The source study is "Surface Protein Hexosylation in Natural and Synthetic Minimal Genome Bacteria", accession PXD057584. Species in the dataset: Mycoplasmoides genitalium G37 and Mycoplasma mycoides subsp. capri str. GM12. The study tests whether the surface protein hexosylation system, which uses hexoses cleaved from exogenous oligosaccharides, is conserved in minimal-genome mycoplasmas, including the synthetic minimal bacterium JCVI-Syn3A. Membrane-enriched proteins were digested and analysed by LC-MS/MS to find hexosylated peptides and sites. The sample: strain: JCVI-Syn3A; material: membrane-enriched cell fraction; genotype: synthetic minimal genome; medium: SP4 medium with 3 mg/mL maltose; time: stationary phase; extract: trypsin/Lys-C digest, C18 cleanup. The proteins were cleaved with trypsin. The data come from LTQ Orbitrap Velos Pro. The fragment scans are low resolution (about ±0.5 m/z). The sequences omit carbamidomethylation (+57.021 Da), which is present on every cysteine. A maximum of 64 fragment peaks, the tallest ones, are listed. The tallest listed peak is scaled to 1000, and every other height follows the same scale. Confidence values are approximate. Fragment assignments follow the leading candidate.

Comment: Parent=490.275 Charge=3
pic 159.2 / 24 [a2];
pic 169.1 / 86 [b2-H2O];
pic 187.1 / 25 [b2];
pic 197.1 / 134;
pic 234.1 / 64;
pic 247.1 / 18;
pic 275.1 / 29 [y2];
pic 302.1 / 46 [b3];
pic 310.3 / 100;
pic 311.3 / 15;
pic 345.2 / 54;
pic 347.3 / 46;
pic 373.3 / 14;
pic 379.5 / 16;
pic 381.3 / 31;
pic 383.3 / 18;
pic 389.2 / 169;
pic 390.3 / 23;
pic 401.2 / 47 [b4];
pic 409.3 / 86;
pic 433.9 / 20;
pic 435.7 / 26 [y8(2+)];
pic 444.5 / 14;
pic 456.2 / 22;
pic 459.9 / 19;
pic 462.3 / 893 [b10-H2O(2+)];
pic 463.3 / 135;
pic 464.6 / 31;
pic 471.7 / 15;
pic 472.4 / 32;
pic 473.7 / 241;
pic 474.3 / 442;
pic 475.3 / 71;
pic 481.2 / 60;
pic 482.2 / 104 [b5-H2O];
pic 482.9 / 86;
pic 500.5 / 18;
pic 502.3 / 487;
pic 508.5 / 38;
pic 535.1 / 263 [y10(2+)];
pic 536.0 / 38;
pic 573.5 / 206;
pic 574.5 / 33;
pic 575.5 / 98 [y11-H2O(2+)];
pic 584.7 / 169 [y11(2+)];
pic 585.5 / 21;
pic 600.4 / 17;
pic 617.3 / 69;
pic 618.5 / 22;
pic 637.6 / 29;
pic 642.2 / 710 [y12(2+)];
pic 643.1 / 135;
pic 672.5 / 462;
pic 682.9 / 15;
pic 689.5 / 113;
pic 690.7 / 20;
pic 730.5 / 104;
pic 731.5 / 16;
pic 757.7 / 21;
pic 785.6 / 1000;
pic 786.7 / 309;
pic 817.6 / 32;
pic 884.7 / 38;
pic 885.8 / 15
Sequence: DADVVVITAGRPQK (prob. 99%)
Elemental formula: C63H109N19O21
Explained intensity: 32%
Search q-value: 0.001
Source protein: L-lactate dehydrogenase (ldh, P62054)